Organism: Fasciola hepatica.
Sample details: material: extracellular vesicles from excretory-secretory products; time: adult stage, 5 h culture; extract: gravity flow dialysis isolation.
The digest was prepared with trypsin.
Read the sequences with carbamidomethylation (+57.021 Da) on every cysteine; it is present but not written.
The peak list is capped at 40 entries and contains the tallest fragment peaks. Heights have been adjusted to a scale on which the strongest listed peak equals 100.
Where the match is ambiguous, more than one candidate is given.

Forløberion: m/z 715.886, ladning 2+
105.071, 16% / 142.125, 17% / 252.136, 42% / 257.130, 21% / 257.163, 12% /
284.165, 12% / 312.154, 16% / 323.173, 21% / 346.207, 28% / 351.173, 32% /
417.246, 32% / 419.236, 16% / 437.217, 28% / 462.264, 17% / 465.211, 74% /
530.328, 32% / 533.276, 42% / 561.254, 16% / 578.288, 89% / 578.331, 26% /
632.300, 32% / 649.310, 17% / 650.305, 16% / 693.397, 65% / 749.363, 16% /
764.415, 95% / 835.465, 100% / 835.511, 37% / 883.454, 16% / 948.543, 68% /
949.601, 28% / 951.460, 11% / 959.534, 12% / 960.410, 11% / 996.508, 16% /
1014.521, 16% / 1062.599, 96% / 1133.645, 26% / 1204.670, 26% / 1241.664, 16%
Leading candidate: EPAANIAAYLAAQK - 99%
Elemental formula: C64H103N17O20
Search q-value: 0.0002
From protein: Galectin domain-containing protein (D915_005908, A0A4E0R8X2)
Position in protein: 455-468
Marked peaks: 346.21: y3, 417.25: y4, 530.33: y5, 693.40: y6, 764.42: y7, 835.47: y8, 948.54: y9, 1062.60: y10, 1133.65: y11, 1204.67: y12, 1014.52: b10, 351.17: b4-H2O, 465.21: b5-H2O, 578.29: b6-H2O, 650.31: b7-NH3, 996.51: b10-H2O